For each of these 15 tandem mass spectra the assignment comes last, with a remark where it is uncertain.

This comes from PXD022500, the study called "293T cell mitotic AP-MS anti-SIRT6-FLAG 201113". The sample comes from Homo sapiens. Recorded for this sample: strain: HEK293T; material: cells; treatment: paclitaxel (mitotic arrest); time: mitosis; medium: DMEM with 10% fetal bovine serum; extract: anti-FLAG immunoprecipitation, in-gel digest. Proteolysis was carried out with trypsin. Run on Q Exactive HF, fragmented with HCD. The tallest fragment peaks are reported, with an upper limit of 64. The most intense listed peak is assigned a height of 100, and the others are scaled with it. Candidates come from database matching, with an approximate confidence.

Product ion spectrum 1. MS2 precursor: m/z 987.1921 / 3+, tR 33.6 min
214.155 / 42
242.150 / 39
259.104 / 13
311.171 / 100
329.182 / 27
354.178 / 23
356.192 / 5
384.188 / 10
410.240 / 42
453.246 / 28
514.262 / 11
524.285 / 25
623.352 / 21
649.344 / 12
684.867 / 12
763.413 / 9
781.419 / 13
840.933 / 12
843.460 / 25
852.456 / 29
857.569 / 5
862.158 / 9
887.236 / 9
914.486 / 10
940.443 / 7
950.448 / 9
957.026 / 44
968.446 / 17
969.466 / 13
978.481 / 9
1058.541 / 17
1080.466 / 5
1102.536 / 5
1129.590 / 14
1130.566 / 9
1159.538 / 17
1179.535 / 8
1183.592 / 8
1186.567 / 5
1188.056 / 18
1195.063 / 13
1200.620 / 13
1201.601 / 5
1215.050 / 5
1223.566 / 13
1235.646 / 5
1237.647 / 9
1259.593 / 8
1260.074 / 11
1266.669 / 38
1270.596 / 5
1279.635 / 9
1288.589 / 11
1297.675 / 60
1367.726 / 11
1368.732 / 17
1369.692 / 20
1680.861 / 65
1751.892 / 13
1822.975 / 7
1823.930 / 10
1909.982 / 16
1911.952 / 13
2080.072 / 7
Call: [Carbamidomethyl]-LASVPAGGAVAVSAAPGSAAPAAGSAPAAAEEKK, probability 35%
Ion assignments:
| m/z | ion |
|---|---|
| 214.155 | a2 |
| 242.150 | b2 |
| 311.171 | b3-18 |
| 329.182 | b3 |
| 354.178 | internal PAGGA |
| 384.188 | internal PGSAA |
| 410.240 | b4-18 |
| 453.246 | internal PAGGAV |
| 649.344 | y14^2 |
| 684.867 | y15^2 |
| 763.413 | b9-18 |
| 781.419 | b9 |
| 840.933 | y19^2 |
| 843.460 | y8 |
| 914.486 | y9 |
| 1058.541 | y11 |
| 1129.590 | y12 |
| 1183.592 | y13-17 |
| 1200.620 | y13 |
| 1266.669 | y30^2 |
| 1297.675 | y14 |
| 1368.732 | y15 |
| 1680.861 | y19 |
| 1751.892 | y20 |
| 1909.982 | y22 |
| 2080.072 | y24 |

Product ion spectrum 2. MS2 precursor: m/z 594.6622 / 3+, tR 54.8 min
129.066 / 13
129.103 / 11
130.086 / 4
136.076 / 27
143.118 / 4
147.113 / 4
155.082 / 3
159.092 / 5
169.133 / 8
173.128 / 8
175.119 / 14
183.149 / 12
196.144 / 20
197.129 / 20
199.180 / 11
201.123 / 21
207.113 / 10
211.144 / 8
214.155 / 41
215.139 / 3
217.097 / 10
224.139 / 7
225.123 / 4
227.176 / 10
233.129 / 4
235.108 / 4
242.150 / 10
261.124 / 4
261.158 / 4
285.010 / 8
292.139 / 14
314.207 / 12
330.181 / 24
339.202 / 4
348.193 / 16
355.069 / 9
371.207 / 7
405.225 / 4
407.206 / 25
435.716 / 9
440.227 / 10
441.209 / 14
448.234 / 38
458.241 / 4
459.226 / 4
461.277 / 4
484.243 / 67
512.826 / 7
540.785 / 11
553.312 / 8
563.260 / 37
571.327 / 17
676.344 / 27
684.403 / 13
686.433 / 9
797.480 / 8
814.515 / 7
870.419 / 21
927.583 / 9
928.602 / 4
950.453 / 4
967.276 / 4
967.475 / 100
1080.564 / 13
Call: QIFSLIIPGHIN[Deamidated]C[Carbamidomethyl]IR, probability 99%
Theoretical neutral mass: 1780.9658 Da | Matched intensity: 74% | Organism: Homo sapiens
Ion assignments:
| m/z | ion |
|---|---|
| 155.082 | internal PG |
| 173.128 | internal SL-28 |
| 175.119 | y1 |
| 183.149 | internal IP-28 |
| 199.180 | internal LI-28 |
| 201.123 | internal SL |
| 207.113 | internal FS-28 |
| 211.144 | internal IP |
| 214.155 | a2 |
| 217.097 | internal FS-18 |
| 224.139 | b2-18 |
| 225.123 | b2-17 |
| 227.176 | internal LI |
| 235.108 | internal FS |
| 242.150 | b2 |
| 261.158 | internal IF |
| 292.139 | internal PGH |
| 314.207 | internal SLI |
| 330.181 | internal IFS-18 |
| 348.193 | internal IFS |
| 371.207 | b3-18 |
| 405.225 | internal IPGH |
| 407.206 | y6^2 |
| 435.716 | y7^2 |
| 448.234 | y3 |
| 458.241 | b4-18 |
| 459.226 | b4-17 |
| 461.277 | internal IFSL |
| 484.243 | y8^2 |
| 540.785 | y9^2 |
| 563.260 | y4 |
| 571.327 | b5-18 |
| 676.344 | y5 |
| 684.403 | b6-18 |
| 870.419 | y7 |
| 950.453 | y8-17 |
| 967.475 | y8 |
| 1080.564 | y9 |

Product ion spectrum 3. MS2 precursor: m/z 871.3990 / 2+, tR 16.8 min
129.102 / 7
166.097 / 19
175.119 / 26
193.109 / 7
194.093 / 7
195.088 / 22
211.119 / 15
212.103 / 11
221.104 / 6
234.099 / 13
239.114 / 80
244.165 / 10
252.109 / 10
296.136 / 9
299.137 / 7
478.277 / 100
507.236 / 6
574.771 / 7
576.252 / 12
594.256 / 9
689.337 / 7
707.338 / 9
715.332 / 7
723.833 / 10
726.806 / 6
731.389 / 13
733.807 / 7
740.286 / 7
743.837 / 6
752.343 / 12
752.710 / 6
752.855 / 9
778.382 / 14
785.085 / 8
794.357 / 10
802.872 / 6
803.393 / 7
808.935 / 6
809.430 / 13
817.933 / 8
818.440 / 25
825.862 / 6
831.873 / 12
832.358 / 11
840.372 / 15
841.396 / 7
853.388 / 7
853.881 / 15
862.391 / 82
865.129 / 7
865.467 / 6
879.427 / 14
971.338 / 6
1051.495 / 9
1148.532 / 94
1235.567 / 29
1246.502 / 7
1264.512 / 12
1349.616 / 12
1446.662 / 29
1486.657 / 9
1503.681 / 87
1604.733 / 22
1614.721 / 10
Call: HTGPNSPD[Carbamidomethyl]TANDGFVR, probability 75%
Ion assignments:
| m/z | ion |
|---|---|
| 175.119 | y1 |
| 211.119 | a2 |
| 212.103 | internal PN |
| 221.104 | b2-18 |
| 239.114 | b2 |
| 296.136 | b3 |
| 299.137 | internal PNS |
| 478.277 | y4 |
| 507.236 | b5 |
| 574.771 | y10^2 |
| 576.252 | b6-18 |
| 594.256 | b6 |
| 689.337 | y6-18 |
| 707.338 | y6 |
| 723.833 | y13^2 |
| 743.837 | y14-17^2 |
| 752.343 | y14^2 |
| 778.382 | y7 |
| 794.357 | y15-17^2 |
| 802.872 | y15^2 |
| 862.391 | prec-18^2 |
| 879.427 | y8 |
| 1148.532 | y10 |
| 1235.567 | y11 |
| 1246.502 | b12-18 |
| 1264.512 | b12 |
| 1349.616 | y12 |
| 1446.662 | y13 |
| 1486.657 | y14-17 |
| 1503.681 | y14 |
| 1604.733 | y15 |

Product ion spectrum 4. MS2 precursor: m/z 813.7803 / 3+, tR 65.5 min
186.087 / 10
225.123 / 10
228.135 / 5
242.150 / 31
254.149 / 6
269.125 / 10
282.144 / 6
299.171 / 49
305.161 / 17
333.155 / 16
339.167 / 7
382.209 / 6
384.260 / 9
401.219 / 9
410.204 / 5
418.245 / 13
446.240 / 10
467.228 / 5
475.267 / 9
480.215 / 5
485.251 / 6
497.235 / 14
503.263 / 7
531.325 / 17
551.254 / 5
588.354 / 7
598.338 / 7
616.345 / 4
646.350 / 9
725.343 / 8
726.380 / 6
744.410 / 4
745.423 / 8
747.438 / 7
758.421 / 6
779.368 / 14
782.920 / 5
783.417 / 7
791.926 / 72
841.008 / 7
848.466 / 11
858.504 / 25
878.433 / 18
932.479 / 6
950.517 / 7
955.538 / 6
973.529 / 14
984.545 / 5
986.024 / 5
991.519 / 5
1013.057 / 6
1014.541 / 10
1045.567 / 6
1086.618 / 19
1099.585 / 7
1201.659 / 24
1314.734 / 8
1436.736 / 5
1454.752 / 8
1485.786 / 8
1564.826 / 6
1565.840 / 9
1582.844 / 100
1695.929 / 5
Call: unassigned

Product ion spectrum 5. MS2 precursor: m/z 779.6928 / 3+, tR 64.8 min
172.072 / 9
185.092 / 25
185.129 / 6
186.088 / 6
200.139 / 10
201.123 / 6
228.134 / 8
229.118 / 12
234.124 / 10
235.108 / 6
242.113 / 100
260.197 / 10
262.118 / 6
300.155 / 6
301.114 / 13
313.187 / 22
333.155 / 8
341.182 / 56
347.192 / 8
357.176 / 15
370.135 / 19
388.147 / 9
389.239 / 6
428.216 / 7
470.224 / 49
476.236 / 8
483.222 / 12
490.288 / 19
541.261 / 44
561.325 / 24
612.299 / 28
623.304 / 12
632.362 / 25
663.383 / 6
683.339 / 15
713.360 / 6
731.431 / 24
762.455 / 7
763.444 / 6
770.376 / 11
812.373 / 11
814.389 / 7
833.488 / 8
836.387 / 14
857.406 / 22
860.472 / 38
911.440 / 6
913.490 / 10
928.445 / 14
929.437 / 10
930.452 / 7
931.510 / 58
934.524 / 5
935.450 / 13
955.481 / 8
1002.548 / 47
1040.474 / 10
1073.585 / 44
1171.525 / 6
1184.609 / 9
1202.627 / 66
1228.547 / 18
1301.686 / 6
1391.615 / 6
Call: [Carbamidomethyl]-GGESIFGQLYGDQASFFEAEK, probability 70%
Ion assignments:
| m/z | ion |
|---|---|
| 172.072 | b2 |
| 301.114 | b3 |
| 347.192 | y3 |
| 370.135 | b4-18 |
| 388.147 | b4 |
| 476.236 | y4 |
| 483.222 | b5-18 |
| 623.304 | y5 |
| 770.376 | y6 |
| 836.387 | y15-18^2 |
| 857.406 | y7 |
| 928.445 | y8 |
| 929.437 | b9-17 |
| 1171.525 | y10 |
| 1228.547 | y11 |
| 1391.615 | y12 |

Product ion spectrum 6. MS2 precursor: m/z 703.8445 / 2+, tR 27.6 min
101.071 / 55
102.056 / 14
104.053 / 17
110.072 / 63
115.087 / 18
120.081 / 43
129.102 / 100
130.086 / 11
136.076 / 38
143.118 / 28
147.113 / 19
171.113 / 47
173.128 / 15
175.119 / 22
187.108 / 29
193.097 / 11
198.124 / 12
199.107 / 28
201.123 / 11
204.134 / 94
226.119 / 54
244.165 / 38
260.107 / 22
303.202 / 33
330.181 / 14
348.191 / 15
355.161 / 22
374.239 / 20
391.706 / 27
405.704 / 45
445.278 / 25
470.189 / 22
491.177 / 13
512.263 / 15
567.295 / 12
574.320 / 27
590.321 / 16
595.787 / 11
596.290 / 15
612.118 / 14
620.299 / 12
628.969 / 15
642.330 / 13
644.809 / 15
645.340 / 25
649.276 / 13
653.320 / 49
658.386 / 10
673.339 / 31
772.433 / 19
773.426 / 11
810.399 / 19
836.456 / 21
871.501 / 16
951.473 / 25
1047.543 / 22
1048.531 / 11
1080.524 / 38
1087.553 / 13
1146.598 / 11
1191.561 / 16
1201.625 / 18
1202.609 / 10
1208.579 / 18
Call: no peptide assigned

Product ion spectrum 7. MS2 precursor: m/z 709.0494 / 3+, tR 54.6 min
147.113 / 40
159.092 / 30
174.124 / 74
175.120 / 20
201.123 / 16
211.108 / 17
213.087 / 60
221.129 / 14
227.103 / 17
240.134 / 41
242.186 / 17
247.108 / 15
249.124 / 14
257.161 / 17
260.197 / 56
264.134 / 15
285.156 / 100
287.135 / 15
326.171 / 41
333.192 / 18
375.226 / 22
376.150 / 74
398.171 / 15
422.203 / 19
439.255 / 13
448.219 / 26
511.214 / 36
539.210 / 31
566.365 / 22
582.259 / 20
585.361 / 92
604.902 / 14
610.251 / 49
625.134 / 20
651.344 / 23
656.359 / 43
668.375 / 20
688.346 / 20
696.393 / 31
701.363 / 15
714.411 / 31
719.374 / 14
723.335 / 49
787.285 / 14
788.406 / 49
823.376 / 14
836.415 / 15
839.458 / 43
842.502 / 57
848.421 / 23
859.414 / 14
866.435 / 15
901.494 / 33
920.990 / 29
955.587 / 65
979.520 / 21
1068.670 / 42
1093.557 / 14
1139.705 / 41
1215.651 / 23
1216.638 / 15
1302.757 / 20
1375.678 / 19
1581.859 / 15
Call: [Carbamidomethyl]-VQYPDYYAIIKEPIDLK, probability 70%
Ion assignments:
| m/z | ion |
|---|---|
| 147.113 | y1 |
| 242.186 | y2-18 |
| 257.161 | a2 |
| 260.197 | y2 |
| 285.156 | b2 |
| 326.171 | internal PID |
| 375.226 | y3 |
| 376.150 | internal YPD |
| 398.171 | internal YYA |
| 439.255 | internal PIDL |
| 448.219 | b3 |
| 585.361 | y5 |
| 610.251 | internal PDYYA |
| 696.393 | y6-18 |
| 714.411 | y6 |
| 723.335 | internal PDYYAI |
| 839.458 | y14^2 |
| 842.502 | y7 |
| 920.990 | y15^2 |
| 955.587 | y8 |
| 1068.670 | y9 |
| 1139.705 | y10 |
| 1302.757 | y11 |

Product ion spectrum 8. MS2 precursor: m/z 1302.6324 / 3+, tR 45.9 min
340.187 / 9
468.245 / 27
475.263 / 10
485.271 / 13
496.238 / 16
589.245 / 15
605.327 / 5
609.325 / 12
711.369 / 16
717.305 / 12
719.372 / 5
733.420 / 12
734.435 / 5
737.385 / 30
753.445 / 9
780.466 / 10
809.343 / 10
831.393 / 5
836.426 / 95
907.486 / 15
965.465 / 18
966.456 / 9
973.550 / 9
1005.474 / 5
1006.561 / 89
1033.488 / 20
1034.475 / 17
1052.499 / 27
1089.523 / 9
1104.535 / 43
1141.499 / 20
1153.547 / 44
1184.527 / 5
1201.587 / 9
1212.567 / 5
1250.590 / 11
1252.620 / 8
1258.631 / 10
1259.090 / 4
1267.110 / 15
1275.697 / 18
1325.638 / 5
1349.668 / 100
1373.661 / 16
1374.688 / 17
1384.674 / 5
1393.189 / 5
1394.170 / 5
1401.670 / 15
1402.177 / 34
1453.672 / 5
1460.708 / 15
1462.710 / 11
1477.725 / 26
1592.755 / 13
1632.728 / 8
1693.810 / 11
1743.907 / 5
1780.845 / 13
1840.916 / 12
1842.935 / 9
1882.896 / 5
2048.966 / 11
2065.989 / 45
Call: SSVKT[Phospho]PEPVVPTAPELQPSTSTDQPVTSEPTYQATR, probability 60% or SS[Phospho]VKTPEPVVPTAPELQPSTSTDQPVTSEPTYQATR, probability 20% or S[Phospho]SVKTPEPVVPTAPELQPSTSTDQPVTSEPTYQATR, probability 15%
Organism: Homo sapiens
Ion assignments for the leading candidate:
| m/z | ion |
|---|---|
| 340.187 | internal PEL |
| 468.245 | internal PELQ |
| 475.263 | y4 |
| 485.271 | b5-98 |
| 496.238 | internal PTAPE |
| 589.245 | internal PSTSTD |
| 609.325 | internal PTAPEL |
| 711.369 | b7-98 |
| 809.343 | b7 |
| 836.426 | y7 |
| 907.486 | b9-98 |
| 965.465 | y8 |
| 1005.474 | b9 |
| 1006.561 | b10-98 |
| 1033.488 | y19^2 |
| 1052.499 | y9 |
| 1104.535 | b10 |
| 1153.547 | y10 |
| 1201.587 | b11 |
| 1252.620 | y11 |
| 1267.110 | y23^2 |
| 1275.697 | b13-98 |
| 1349.668 | y12 |
| 1373.661 | b13 |
| 1401.670 | y26^2 |
| 1402.177 | y26^2 13C |
| 1460.708 | y13-17 |
| 1462.710 | b28-17^2 |
| 1477.725 | y13 |
| 1592.755 | y14 |
| 1693.810 | y15 |
| 1780.845 | y16 |
| 1840.916 | b17 |
| 2048.966 | y19-17 |
| 2065.989 | y19 |

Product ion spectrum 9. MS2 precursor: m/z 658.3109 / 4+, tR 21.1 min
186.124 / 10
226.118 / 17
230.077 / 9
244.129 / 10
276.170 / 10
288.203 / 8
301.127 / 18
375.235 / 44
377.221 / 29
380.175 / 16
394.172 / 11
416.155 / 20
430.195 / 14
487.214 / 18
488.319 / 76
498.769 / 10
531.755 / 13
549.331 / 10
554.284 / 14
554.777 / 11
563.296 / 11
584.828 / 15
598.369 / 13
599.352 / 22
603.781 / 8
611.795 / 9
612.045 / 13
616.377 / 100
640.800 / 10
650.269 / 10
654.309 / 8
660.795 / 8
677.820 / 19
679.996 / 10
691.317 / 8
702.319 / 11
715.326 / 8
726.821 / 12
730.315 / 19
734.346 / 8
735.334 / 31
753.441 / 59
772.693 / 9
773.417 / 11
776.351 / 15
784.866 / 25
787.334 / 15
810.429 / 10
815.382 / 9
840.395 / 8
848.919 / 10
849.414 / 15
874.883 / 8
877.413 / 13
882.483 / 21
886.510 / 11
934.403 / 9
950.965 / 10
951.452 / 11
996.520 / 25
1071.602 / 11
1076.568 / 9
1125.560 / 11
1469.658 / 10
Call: unidentified

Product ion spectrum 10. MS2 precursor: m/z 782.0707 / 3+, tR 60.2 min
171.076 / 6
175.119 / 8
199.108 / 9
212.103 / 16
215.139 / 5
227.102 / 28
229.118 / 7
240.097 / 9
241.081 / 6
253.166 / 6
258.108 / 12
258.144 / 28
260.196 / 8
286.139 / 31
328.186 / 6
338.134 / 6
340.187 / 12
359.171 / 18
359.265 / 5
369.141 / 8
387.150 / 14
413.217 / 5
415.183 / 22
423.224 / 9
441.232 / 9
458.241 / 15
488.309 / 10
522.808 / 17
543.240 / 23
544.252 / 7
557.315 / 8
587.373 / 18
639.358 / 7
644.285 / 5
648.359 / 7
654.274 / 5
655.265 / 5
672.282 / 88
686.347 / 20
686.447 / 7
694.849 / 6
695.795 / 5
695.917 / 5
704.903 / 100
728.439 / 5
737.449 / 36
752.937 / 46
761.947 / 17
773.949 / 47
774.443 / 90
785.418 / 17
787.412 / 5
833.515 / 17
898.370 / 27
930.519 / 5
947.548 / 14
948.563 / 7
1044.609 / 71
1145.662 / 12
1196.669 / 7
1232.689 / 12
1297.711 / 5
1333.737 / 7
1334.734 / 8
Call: [Carbamidomethyl]-VEEQEPELTSTPNFVVEVIK, probability 70%
Ion assignments:
| m/z | ion |
|---|---|
| 258.144 | a2 |
| 260.196 | y2 |
| 286.139 | b2 |
| 328.186 | internal VVE |
| 340.187 | internal PEL |
| 359.171 | internal PNF |
| 359.265 | y3 |
| 369.141 | internal EEQ-18 |
| 387.150 | internal EEQ |
| 415.183 | b3 |
| 441.232 | internal PELT |
| 458.241 | internal PNFV |
| 488.309 | y4 |
| 522.808 | y9^2 |
| 543.240 | b4 |
| 587.373 | y5 |
| 644.285 | a5 |
| 654.274 | b5-18 |
| 672.282 | b5 |
| 686.347 | internal PNFVVE |
| 686.447 | y6 |
| 833.515 | y7 |
| 898.370 | b7 |
| 947.548 | y8 |
| 1044.609 | y9 |
| 1145.662 | y10 |
| 1232.689 | y11 |
| 1333.737 | y12 |
| 1334.734 | y12 13C |

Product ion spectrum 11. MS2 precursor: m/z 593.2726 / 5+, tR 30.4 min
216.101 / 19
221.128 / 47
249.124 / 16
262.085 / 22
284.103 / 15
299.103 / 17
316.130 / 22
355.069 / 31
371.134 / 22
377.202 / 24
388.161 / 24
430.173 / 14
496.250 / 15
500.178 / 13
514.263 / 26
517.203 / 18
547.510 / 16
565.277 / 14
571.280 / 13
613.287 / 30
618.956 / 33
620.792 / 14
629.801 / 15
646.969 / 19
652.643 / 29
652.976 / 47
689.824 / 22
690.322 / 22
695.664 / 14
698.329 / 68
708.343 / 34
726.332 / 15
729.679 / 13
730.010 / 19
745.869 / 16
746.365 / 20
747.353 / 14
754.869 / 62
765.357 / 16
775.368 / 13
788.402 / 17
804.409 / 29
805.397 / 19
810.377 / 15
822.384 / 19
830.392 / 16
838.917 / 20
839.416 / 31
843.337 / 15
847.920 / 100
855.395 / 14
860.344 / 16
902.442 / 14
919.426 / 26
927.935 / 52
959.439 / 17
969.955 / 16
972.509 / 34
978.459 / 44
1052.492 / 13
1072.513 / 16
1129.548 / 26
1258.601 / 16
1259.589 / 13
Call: SNWEAGNTFTC[Carbamidomethyl]SVLHEGLHNH[Carbamidomethyl]HTEK, probability 50% or SNWEAGNTFTC[Carbamidomethyl]SVLHEGLHNHH[Carbamidomethyl]TEK, probability 15%
Ion assignments for the leading candidate:
| m/z | ion |
|---|---|
| 249.124 | y4-17^2 |
| 262.085 | internal TC[Carbamidomethyl] |
| 316.130 | internal WE |
| 371.134 | b3-17 |
| 377.202 | y3 |
| 388.161 | b3 |
| 430.173 | internal NWE |
| 496.250 | y4-18 |
| 500.178 | b4-17 |
| 514.263 | y4 |
| 517.203 | b4 |
| 565.277 | y9^2 |
| 618.956 | y15^3 |
| 620.792 | y10-18^2 |
| 629.801 | y10^2 |
| 652.643 | y16^3 |
| 652.976 | y16^3 13C |
| 698.329 | y11^2 |
| 708.343 | y5 |
| 745.869 | y12-18^2 |
| 746.365 | y12-17^2 |
| 754.869 | y12^2 |
| 804.409 | y13^2 |
| 822.384 | y6 |
| 838.917 | y14-18^2 |
| 839.416 | y14-17^2 |
| 847.920 | y14^2 |
| 860.344 | b8 |
| 919.426 | y15-17^2 |
| 927.935 | y15^2 |
| 959.439 | y7 |
| 969.955 | y16-17^2 |
| 978.459 | y16^2 |
| 1129.548 | y9 |
| 1258.601 | y10 |

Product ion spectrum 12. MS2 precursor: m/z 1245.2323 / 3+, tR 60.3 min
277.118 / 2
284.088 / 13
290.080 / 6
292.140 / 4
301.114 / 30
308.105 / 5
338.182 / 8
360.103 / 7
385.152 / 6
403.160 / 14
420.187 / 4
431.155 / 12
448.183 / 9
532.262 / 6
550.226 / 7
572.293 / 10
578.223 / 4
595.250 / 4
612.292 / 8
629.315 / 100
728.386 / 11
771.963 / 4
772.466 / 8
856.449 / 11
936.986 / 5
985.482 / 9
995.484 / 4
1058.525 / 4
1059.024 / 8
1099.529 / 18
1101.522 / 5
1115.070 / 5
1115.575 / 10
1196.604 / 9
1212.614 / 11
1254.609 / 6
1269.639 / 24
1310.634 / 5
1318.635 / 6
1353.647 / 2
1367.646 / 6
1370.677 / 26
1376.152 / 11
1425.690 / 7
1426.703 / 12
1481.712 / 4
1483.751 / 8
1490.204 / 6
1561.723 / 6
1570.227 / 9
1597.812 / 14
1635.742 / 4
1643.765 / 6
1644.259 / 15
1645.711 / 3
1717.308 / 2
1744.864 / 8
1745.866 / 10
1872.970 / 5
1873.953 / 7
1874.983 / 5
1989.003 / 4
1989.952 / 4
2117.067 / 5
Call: GNEFFC[Carbamidomethyl]EVDEDYIQDKFNLTGLNEQVPH[Carbamidomethyl]YR, probability 90%
Theoretical neutral mass: 3732.6791 Da | Matched intensity: 81% | Organism: Homo sapiens
Ion assignments:
| m/z | ion |
|---|---|
| 277.118 | internal EF |
| 284.088 | b3-17 |
| 290.080 | internal C[Carbamidomethyl]E |
| 292.140 | internal PH[Carbamidomethyl] |
| 301.114 | b3 |
| 308.105 | internal FC[Carbamidomethyl] |
| 338.182 | y2 |
| 360.103 | internal DED |
| 420.187 | a4 |
| 431.155 | b4-17 |
| 448.183 | b4 |
| 532.262 | y3 |
| 578.223 | b5-17 |
| 595.250 | b5 |
| 612.292 | y4-17 |
| 629.315 | y4 |
| 728.386 | y5 |
| 856.449 | y6 |
| 936.986 | y15^2 |
| 985.482 | y7 |
| 1058.525 | y17^2 |
| 1059.024 | y17^2 13C |
| 1099.529 | y8 |
| 1115.070 | y18^2 |
| 1115.575 | y18^2 13C |
| 1196.604 | y19^2 |
| 1212.614 | y9 |
| 1269.639 | y10 |
| 1318.635 | y21^2 |
| 1353.647 | y11-17 |
| 1367.646 | y22-17^2 |
| 1370.677 | y11 |
| 1376.152 | y22^2 |
| 1425.690 | y23^2 |
| 1481.712 | y24-17^2 |
| 1483.751 | y12 |
| 1490.204 | y24^2 |
| 1561.723 | y25-17^2 |
| 1570.227 | y25^2 |
| 1597.812 | y13 |
| 1643.765 | y26^2 |
| 1644.259 | y26^2 13C |
| 1717.308 | y27^2 |
| 1744.864 | y14 |
| 1745.866 | y14 13C |
| 1872.970 | y15 |

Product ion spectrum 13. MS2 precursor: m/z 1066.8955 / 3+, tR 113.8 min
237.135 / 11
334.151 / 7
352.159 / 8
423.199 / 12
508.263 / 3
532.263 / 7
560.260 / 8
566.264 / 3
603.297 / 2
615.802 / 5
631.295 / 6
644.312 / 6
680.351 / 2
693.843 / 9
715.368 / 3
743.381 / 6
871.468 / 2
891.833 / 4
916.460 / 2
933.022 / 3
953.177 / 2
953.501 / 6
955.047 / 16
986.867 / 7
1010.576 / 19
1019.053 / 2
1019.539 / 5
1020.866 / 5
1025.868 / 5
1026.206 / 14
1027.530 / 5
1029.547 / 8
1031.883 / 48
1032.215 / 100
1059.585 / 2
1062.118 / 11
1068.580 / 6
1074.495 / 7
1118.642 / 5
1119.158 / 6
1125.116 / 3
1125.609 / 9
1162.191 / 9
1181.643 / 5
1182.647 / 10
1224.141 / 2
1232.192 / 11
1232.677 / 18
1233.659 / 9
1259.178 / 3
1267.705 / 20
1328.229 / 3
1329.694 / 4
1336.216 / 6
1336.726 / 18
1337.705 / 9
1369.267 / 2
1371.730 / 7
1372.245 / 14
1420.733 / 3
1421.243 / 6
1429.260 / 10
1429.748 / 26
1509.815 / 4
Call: HVDAHATLND[Carbamidomethyl]GVVVQVMGLLSNNNQALRR, probability 20% or HVDAHATLNDGVVVQVM[Carbamidomethyl]GLLSNNNQALRR, probability 5%
Ion assignments for the leading candidate:
| m/z | ion |
|---|---|
| 237.135 | b2 |
| 334.151 | b3-18 |
| 352.159 | b3 |
| 423.199 | b4 |
| 532.263 | a5 |
| 560.260 | b5 |
| 566.264 | b10^2 |
| 603.297 | a6 |
| 631.295 | b6 |
| 644.312 | b12^2 |
| 693.843 | b13^2 |
| 743.381 | b14^2 |

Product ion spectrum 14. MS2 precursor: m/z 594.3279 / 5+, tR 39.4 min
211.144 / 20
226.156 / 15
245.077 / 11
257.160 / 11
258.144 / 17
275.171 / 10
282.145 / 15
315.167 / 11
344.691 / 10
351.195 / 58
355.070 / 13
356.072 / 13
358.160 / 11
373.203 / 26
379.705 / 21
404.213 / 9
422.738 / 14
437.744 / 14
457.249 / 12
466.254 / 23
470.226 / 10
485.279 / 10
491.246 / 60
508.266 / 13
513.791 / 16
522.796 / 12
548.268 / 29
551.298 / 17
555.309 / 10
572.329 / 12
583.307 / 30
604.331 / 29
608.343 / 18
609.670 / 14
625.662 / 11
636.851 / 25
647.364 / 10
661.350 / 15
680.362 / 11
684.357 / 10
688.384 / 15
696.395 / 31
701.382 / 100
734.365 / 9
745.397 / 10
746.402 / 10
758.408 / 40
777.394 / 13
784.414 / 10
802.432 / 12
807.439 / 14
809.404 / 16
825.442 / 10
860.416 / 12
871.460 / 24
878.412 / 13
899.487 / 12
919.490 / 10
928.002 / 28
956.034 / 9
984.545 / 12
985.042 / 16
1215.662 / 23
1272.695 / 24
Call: [Carbamidomethyl]-KPLPDHVSIVEPKDEILPTTPISEQK, probability 30% or KPLPD[Carbamidomethyl]HVSIVEPKDEILPTTPISEQK, probability 20% or K[Carbamidomethyl]PLPDHVSIVEPKDEILPTTPISEQK, probability 15% or KPLPDH[Carbamidomethyl]VSIVEPKDEILPTTPISEQK, probability 10%
Ion assignments for the leading candidate:
| m/z | ion |
|---|---|
| 211.144 | internal PL |
| 226.156 | internal PK |
| 245.077 | internal DE |
| 257.160 | y2-18 |
| 258.144 | y2-17 |
| 275.171 | y2 |
| 351.195 | y6^2 |
| 358.160 | internal DEI |
| 373.203 | b6^2 |
| 404.213 | y3 |
| 422.738 | b7^2 |
| 457.249 | b12^3 |
| 466.254 | b8^2 |
| 470.226 | internal EPKD |
| 491.246 | y4 |
| 513.791 | b9-18^2 |
| 522.796 | b9^2 |
| 572.329 | b10^2 |
| 583.307 | internal PKDEI |
| 604.331 | y5 |
| 608.343 | b5 |
| 636.851 | b11^2 |
| 684.357 | y6-17 |
| 696.395 | internal PKDEIL |
| 701.382 | y6 |
| 745.397 | b6 |
| 784.414 | y7-18 |
| 802.432 | y7 |
| 871.460 | b15^2 |
| 919.490 | b16-17^2 |
| 928.002 | b16^2 |
| 984.545 | b17^2 |
| 985.042 | b17^2 13C |
| 1272.695 | b11 |

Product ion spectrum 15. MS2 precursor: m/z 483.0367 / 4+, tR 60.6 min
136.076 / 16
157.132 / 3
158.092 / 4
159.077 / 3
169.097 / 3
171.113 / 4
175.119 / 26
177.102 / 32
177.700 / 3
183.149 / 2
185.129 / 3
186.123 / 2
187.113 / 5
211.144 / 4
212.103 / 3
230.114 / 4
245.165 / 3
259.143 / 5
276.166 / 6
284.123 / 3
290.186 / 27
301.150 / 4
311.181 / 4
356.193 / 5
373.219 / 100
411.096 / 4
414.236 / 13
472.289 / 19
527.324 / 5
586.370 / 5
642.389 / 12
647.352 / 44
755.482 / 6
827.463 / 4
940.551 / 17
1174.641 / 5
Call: ASAALLDK[Carbamidomethyl]LYALGLVPTR, probability 50% or ASAALLD[Carbamidomethyl]KLYALGLVPTR, probability 25%
Ion assignments for the leading candidate:
| m/z | ion |
|---|---|
| 136.076 | Imm-Y |
| 157.132 | internal AL-28 |
| 158.092 | y1-17 |
| 159.077 | b2 |
| 171.113 | internal LG |
| 175.119 | y1 |
| 185.129 | internal AL |
| 187.113 | y3^2 |
| 212.103 | b3-18 |
| 230.114 | b3 |
| 259.143 | y2-17 |
| 276.166 | y2 |
| 301.150 | b4 |
| 356.193 | y3-17 |
| 373.219 | y3 |
| 414.236 | b5 |
| 472.289 | y4 |
| 527.324 | b6 |
| 642.389 | y6 |
| 755.482 | y7 |
| 827.463 | b8 |
| 940.551 | b9 |
| 1174.641 | b11 |